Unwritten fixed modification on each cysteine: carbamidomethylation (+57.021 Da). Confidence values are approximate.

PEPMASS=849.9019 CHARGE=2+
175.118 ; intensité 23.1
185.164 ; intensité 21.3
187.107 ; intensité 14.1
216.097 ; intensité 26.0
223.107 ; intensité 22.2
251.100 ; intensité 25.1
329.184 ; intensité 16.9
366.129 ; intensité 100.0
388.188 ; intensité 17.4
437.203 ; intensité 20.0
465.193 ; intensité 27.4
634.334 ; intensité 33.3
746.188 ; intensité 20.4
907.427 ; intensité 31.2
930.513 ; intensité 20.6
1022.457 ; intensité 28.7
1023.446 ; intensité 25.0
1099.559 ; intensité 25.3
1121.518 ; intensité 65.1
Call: SYDVIVDGTDNFPTR, 0.99
Chemical formula: C74H111N19O27 | Monoisotopic mass: 1697.7897 Da | Matched intensity: 67% | Bond coverage: 8 of 14 | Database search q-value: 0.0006 | Precursor neutral mass: 1697.789 Da | Residues the ladder does not order: S1-Y2, G8-D10, N11-T14
Explained peaks:
175.118	y1+
223.107	a2+
251.100	b2+
366.129	b3+
437.203	a4+
465.193	b4+
634.334	y5+
907.427	y8+
1022.457	y9+
1121.518	y10+

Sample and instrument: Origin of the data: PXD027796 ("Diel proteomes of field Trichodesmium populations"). Proteins were digested with trypsin. Analysis was carried out on Q Exactive HF.